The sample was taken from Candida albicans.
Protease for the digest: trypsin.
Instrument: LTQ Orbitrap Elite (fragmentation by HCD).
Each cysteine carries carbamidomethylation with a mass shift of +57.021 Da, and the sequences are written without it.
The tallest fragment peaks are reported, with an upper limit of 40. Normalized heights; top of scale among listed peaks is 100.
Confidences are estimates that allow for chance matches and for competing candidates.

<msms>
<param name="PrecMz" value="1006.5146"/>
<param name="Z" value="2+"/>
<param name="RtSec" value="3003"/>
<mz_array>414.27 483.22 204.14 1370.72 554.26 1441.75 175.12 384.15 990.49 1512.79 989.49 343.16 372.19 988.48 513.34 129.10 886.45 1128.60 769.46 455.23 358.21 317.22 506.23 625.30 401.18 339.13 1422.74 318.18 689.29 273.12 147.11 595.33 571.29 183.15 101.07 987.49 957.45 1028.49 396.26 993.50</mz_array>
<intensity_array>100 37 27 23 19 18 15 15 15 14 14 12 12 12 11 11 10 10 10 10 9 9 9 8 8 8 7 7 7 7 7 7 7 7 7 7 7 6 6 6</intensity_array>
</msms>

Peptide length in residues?
Peptide length = 24 residues.

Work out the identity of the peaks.
mz,ion
147.11,y1
204.14,y2
317.22,y3
414.27,y4
513.34,y5
769.46,y8
1128.60,y13
1370.72,y17
1441.75,y18
1512.79,y19
401.18,b4
571.29,b6
1028.49,b13
129.10,y1-H2O
396.26,y4-H2O
384.15,b4-NH3
483.22,b5-NH3
554.26,b6-NH3
625.30,b7-NH3
101.07,a1
273.12,internal TGN
372.19,internal TGNV

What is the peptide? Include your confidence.
QTGNVAAGGGAGSGSAGAQVPLGK
Confidence in the match: 0.99
Alternative assignments: none

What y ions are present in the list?
y1, y2, y3, y4, y5, y8, y13, y17, y18 and y19.

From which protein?
Glycolipid 2-alpha-mannosyltransferase 1 (MNT1, Q00310), residues 50 to 73.